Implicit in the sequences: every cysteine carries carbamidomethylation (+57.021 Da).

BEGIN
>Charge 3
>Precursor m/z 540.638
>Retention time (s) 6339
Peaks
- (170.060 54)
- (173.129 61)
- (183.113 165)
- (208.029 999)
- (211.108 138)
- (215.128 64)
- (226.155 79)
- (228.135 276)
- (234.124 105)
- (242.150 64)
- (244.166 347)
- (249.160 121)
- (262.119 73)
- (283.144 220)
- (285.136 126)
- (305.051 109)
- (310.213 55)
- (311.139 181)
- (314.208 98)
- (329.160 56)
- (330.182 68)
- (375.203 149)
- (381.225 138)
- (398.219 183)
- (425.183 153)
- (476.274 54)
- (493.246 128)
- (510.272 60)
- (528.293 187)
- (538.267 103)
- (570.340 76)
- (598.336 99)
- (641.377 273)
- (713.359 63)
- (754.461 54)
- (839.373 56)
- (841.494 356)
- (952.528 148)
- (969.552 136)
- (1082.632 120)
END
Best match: LNFYLQSLLFHPK (confidence 0.50) or LNFYIQSLLFHPK (confidence 0.50)
I/L variants: identical fragment masses.
Observed mass: 1618.892 Da
Identified fragments (best match): 211.108 is b2-NH3; 226.155 is y2-H2O; 228.135 is b2; 234.124 is NF-CO internal; 242.150 is LQ internal; 244.166 is y2; 262.119 is NF internal; 283.144 is FY-CO internal; 285.136 is FH internal; 311.139 is FY internal; 314.208 is SLL internal; 375.203 is b3; 381.225 is y3; 398.219 is LFH internal; 425.183 is NFY internal; 476.274 is y8-H2O^2; 510.272 is a4; 528.293 is y4; 538.267 is b4; 641.377 is y5; 754.461 is y6; 841.494 is y7; 952.528 is y8-NH3; 969.552 is y8; 1082.632 is y9

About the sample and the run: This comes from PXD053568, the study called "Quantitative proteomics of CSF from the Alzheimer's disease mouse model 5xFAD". The biological source of the sample is Mus musculus. Sample details: material: cerebrospinal fluid. Protein digestion was performed with trypsin. The spectra come from Q Exactive HF, and fragmentation was by HCD.